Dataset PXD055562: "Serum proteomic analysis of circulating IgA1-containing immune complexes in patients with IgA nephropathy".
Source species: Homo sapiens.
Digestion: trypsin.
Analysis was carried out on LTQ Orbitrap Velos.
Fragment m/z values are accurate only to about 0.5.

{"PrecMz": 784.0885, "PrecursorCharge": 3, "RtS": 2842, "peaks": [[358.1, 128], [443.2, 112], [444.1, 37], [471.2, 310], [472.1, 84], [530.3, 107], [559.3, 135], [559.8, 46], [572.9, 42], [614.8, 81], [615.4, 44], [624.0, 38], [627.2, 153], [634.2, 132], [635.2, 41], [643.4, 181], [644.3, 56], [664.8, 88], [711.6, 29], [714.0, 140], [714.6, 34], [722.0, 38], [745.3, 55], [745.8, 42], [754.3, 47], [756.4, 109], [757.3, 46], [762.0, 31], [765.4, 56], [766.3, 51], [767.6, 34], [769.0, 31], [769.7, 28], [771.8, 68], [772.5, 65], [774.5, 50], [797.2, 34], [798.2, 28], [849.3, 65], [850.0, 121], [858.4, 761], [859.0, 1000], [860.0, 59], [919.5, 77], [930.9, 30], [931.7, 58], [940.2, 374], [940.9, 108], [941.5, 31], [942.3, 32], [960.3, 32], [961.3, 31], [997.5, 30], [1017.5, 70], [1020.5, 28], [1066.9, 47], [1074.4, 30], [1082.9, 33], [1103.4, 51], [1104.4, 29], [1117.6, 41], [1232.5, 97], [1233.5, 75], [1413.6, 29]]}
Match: LLKDTLSAYISADDISILNER (confidence 55%)
Neutral mass: 2349.244 Da
Peak annotations:
ion	m/z
b10++	559.8
y12-NH3++ or y12-H2O++	664.8
y17++	940.9
y9	1074.4
y11	1232.5
y11 13C	1233.5